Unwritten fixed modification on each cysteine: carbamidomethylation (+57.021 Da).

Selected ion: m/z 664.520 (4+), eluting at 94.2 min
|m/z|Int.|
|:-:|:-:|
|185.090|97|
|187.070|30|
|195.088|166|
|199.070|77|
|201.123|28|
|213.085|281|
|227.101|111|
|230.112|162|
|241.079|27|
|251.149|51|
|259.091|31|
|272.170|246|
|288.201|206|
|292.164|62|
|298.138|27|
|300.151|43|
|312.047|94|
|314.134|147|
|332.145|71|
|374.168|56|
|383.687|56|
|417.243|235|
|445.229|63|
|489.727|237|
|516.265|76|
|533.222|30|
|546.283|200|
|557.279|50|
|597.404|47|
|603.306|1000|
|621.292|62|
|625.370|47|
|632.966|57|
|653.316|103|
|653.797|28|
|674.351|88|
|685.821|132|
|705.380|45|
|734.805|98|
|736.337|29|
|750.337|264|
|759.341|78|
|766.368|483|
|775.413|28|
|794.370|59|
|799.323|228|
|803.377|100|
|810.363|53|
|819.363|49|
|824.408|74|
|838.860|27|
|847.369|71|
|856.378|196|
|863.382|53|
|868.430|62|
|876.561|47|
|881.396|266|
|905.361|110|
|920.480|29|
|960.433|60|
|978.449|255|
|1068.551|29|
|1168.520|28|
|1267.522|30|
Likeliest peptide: GHHLAHY(ph)RAS(ph)EEEPDYGEELR 99%
Molecular formula: C107H157N33O43P2 | Calculated mass: 2654.0588 Da | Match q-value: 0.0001 | Precursor neutral mass: 2654.051 Da
Ions assigned: 603.306 y5 | 766.368 y6 | 213.085 internal-PD | 881.396 y7 | 978.449 y8 | 489.727 y8^2 | 417.243 y3 | 288.201 y2 | 546.283 y4 | 195.088 b2 | 314.134 b3-H2O | 227.101 internal-EP | 653.316 b6 | 185.090 internal-PD-CO | 516.265 b5 | 332.145 b3 | 445.229 b4 | 960.433 y8-H2O | 383.687 y6^2 | 863.382 y7-H2O | 251.149 internal-HL | 259.091 internal-EE | 187.070 internal-GE | 241.079 internal-EE-H2O

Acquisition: The study's record names Macaca mulatta and Rattus norvegicus. Heat-stable (boiled, high salt, beta-mercaptoethanol) brain lysate; DTT or TCEP reduction, iodoacetamide alkylation, trypsin digestion, C18 desalting; total or TiO2-enriched phosphopeptides; nanoAcquity C18 140 min gradient, Q Exactive Plus, top-20 DDA HCD. The enzyme used for digestion was trypsin.